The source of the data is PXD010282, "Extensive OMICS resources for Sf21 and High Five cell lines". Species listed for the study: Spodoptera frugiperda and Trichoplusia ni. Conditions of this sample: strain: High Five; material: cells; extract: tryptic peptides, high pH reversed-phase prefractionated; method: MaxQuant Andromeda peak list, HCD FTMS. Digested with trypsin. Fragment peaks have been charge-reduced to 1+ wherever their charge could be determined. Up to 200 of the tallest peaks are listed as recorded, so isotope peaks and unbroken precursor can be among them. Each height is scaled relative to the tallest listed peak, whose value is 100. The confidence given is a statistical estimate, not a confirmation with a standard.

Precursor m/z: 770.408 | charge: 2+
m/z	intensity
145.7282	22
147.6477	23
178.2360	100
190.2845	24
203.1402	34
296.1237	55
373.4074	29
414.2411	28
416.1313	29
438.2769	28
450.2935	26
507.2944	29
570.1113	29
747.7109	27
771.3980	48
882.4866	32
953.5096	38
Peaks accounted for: {"203.1402": "y2", "438.2769": "b5", "507.2944": "b6-H2O", "882.4866": "b9", "953.5096": "b10"}
Suggested sequence: VAGPLSPLM[Oxidation]APESAAL - fairly high, 90%
Elemental formula: C68H114N16O22S
Calculated mass: 1538.8014 Da
Intensity explained: 27%
Backbone bonds with an ion: 4 of 15
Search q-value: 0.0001
Observed mass: 1538.801 Da
Residues whose order the peaks leave open: V1-L5, S6-M9, P11-A14, A15-L16